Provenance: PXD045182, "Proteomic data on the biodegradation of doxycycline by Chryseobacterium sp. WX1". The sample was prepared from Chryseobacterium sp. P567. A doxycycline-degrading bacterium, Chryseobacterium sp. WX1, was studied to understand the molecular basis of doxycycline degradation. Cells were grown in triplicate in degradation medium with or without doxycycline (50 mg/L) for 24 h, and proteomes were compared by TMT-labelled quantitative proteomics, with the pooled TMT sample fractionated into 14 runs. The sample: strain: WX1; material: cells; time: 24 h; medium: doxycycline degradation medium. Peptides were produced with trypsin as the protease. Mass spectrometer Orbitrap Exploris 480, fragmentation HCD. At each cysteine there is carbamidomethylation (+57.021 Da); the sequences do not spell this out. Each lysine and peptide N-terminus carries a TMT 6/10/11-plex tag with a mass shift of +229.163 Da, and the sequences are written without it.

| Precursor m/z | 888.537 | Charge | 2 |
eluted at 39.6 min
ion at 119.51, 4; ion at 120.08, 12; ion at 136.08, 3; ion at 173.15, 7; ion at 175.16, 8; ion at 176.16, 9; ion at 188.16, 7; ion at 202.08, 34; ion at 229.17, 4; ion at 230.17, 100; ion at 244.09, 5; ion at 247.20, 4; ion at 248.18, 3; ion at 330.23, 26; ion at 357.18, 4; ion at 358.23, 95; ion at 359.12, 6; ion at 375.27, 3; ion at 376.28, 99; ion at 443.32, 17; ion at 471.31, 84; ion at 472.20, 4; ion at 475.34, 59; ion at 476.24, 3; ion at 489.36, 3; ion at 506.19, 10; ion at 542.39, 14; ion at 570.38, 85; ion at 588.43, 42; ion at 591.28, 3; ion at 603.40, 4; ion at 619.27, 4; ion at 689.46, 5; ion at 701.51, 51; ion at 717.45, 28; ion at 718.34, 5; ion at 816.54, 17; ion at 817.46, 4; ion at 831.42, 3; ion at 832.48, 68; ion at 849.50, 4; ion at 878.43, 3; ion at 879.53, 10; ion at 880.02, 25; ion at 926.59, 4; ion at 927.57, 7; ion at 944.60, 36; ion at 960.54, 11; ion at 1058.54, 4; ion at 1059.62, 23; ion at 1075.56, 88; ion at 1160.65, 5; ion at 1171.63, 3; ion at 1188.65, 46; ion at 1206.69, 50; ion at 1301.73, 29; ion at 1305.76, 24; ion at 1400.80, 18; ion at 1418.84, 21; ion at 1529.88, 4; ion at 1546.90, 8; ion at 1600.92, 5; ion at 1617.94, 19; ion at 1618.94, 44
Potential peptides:
* QLVFDQDIIVK | 99%
Chemical formula: C77[13C]8H140N16[15N]2O22; Monoisotopic mass: 1775.0599 Da; Matched intensity: 86%; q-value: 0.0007; Order not shown by the fragments: none
Fragment ions:
cleaved tag: 230.17
y1: 376.28
b1: 358.23
b7: 1075.56
b3: 570.38
b2: 471.31
b5: 832.48
y2: 475.34
y4: 701.51
y8: 1206.69
b8: 1188.65
y3: 588.43
y6: 944.60
b9: 1301.73
b4: 717.45
a1: 330.23
prec-NH3(2+): 880.02
y9: 1305.76
y7: 1059.62
y10: 1418.84
b10: 1400.80
a2: 443.32
y5: 816.54
a3: 542.39
imm. F: 120.08
b6: 960.54
prec-H2O(2+): 879.53
internal FDQD: 506.19
y6-NH3: 927.57
internal DQD: 359.12
a4: 689.46
a8: 1160.65
internal DQ: 244.09
b7-NH3: 1058.54
internal QDI: 357.18
internal DQDI: 472.20
y6-H2O: 926.59